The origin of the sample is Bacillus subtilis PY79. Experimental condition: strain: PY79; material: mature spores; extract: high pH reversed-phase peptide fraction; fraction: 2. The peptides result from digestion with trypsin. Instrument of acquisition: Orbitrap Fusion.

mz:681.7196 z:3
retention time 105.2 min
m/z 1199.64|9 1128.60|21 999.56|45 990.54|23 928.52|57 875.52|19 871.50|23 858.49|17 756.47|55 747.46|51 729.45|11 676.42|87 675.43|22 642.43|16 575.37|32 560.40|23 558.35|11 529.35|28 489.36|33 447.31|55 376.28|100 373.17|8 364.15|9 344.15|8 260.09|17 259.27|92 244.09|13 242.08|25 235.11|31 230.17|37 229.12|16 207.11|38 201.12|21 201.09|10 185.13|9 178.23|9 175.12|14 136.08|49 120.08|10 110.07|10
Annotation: {"b(2)": 185.13, "intact tag": 230.17, "y(1)": 376.28, "y(2)": 489.36, "y(3)": 560.40, "y(4)": 675.43}
Assignment: IAILDEIDSGLDIDALK[TMT6plex] (prob. 0.90)
Elemental formula: C88[13C]4H156N19[15N]O31; Theoretical neutral mass: 2042.1350 Da; Precursor mass error: +1.0 ppm; Explained intensity: 19%; Bonds covered: 5 of 16; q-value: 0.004; Measured neutral mass: 2042.137 Da